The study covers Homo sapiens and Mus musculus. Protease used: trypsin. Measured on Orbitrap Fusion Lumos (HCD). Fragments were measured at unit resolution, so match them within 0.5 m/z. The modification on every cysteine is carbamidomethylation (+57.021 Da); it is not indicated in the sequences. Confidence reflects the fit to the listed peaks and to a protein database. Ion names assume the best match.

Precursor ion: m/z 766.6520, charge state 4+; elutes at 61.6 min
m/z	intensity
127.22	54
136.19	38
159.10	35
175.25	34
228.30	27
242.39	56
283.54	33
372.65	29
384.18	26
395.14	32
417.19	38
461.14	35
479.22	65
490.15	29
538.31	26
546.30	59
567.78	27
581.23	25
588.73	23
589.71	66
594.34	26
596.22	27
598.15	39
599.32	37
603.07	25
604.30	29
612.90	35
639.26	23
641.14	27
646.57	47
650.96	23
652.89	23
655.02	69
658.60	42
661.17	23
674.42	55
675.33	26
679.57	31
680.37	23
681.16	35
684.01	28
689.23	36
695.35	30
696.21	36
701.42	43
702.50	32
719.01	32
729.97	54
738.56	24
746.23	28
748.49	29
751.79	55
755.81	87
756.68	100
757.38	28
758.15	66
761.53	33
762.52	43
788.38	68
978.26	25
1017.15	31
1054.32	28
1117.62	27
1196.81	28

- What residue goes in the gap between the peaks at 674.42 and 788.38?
  A difference of 113.96 is observed; it matches asparagine (N), residue mass 114.04.

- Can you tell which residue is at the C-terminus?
  R (arginine).

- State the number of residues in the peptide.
  Residues: 26.

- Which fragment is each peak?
  175.25 is y1 +R | 417.19 is y3 +IE | 546.30 is y4 +E | 674.42 is y5 +Q | 788.38 is y6 +N | 719.01 is y12 2+ | 228.30 is b2 +LN | 384.18 is b3 +R | 594.34 is b5 +PL | 695.35 is b6 +T | 655.02 is b11 2+ | 738.56 is y13-H2O 2+ | 762.52 is precursor-H2O 4+ | 136.19 is Y immonium | 675.33 is y5 M+1

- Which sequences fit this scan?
  * LNRPLTLSEK[Carbamyl]IVYGHLDDPANQEIER [0.85]

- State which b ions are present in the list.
  b2, b3, b5, b6 and b11.

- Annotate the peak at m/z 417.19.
  That's y3 at m/z 417.19, in other words the last 3 residues (IER), charge 1+.